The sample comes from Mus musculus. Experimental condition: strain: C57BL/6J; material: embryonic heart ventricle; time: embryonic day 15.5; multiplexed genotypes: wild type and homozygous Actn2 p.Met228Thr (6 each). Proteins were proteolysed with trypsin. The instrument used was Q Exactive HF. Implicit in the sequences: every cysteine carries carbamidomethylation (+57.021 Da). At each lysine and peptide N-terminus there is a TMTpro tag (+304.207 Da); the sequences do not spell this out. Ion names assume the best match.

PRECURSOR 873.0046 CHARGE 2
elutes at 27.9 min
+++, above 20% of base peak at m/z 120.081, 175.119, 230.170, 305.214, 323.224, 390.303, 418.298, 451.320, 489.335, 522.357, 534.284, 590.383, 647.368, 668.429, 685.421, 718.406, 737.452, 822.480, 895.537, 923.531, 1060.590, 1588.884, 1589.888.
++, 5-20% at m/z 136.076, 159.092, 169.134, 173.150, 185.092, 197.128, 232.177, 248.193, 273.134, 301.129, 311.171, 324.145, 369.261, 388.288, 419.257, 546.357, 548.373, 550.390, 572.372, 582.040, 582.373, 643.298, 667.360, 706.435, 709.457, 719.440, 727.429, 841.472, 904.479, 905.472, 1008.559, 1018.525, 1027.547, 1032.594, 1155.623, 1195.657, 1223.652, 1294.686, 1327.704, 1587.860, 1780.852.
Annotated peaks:
ion	m/z
y1	451.320
y2	522.357
y3	685.421
y4	822.480
y5	1008.559
y6	1155.623
y8	1327.704
b1	418.298
b2	489.335
b3	590.383
b4	737.452
b5	923.531
b6	1060.590
b7	1223.652
b8	1294.686
b3-H2O	572.372
b4-H2O	719.440
a1	390.303
a4	709.457
a5	895.537
a6	1032.594
a7	1195.657
internal HY-CO	273.134
internal HY	301.129
internal WH	324.145
imm(F)	120.081
imm(Y)	136.076
imm(W)	159.092
whole tag	305.214
Possible sequences:
  LATFWHYAK, 99%
PTMs: only the fixed ones
Elemental formula: C73[13C]14H127N15[15N]4O18
Backbone bonds with an ion: 8 of 8
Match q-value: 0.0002
Protein match: ATP synthase F(0) complex subunit g, mitochondrial (Atp5mg, Q9CPQ8)
Protein's organism: Mus musculus
Measured neutral mass: 1743.995 Da